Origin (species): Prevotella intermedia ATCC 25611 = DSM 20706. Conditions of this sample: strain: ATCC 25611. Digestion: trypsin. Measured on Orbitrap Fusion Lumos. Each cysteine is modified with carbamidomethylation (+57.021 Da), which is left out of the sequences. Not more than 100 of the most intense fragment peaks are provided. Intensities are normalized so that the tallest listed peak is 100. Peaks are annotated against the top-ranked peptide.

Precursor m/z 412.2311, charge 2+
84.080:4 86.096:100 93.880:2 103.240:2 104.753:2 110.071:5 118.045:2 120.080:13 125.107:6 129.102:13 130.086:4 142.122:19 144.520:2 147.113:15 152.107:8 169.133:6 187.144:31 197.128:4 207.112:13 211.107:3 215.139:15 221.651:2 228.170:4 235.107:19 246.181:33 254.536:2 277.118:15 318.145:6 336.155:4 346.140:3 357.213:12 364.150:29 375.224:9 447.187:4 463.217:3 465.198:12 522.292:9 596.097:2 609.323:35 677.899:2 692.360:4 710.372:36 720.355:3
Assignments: 147.113 (y1+ +K), 246.181 (y2+ +V), 375.224 (y3+ +E), 522.292 (y4+ +F), 609.323 (y5+ +S), 710.372 (y6+ +T), 215.139 (b2+ +LT), 129.102 (y1-H2O+), 130.086 (y1-NH3+), 228.170 (y2-H2O+), 357.213 (y3-H2O+), 692.360 (y6-H2O+), 197.128 (b2-H2O+), 187.144 (a2+), 207.112 (SF-CO internal), 235.107 (SF internal), 277.118 (FE internal), 318.145 (TSF-H2O internal), 336.155 (TSF internal), 346.140 (SFE-H2O internal), 364.150 (SFE internal), 463.217 (SFEV internal), 465.198 (TSFE internal), 84.080 (imm K-NH3), 86.096 (imm L/I), 120.080 (imm F)
Matches:
1. LTSFEVK	0.99
PTMs: none | Elemental formula: C38H62N8O12 | Calculated monoisotopic mass: 822.4487 Da | Mass error: -1.3 ppm | Matched intensity: 86% | Observed mass: 822.448 Da